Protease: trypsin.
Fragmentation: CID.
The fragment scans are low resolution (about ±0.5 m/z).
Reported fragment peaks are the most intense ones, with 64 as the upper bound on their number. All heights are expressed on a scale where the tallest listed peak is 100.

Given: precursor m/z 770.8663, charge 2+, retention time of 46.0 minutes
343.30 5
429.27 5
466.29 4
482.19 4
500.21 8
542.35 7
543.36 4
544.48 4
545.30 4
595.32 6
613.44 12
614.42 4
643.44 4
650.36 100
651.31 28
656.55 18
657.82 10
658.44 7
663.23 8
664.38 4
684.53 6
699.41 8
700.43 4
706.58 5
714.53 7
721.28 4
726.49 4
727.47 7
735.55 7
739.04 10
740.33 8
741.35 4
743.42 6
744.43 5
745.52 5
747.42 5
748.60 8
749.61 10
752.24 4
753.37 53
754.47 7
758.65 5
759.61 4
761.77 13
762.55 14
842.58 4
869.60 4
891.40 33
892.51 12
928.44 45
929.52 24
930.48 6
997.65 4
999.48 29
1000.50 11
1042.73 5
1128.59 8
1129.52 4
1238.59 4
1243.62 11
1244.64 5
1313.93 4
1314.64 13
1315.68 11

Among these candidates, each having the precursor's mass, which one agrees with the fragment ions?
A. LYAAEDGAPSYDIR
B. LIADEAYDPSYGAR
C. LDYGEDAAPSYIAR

B, which is LIADEAYDPSYGAR.

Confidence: 0.99
Assigned peaks: y(4) = 466.29 | b(5) = 542.35 | b(6)-18 = 595.32 | b(6) = 613.44 | b(6) 13C = 614.42 | y(6) = 650.36 | y(6) 13C = 651.31 | y(12)^2+ = 657.82 | y(13)^2+ = 714.53 | y(7)-18 = 747.42 | parent-18^2+ = 761.77 | b(8) = 891.40 | b(8) 13C = 892.51 | y(8) = 928.44 | y(8) 13C = 929.52 | y(9) = 999.48 | y(9) 13C = 1000.50 | y(10) = 1128.59 | y(10) 13C = 1129.52 | b(11) = 1238.59 | y(11) = 1243.62 | y(11) 13C = 1244.64 | y(12) = 1314.64 | y(12) 13C = 1315.68